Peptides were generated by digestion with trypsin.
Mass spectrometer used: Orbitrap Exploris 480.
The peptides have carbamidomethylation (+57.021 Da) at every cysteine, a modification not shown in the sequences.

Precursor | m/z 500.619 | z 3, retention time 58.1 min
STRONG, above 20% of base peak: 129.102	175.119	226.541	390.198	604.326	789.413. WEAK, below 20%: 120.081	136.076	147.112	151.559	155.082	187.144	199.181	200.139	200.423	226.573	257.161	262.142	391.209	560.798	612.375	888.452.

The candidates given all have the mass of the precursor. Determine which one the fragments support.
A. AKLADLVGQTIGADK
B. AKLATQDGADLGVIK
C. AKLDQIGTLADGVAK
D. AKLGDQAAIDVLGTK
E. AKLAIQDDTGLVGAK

A

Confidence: very high
Matched peaks: 129.102 = y1-H2O, 147.112 = y1, 200.139 = b2, 262.142 = y2, 390.198 = y4, 604.326 = y6, 612.375 = b6, 789.413 = y8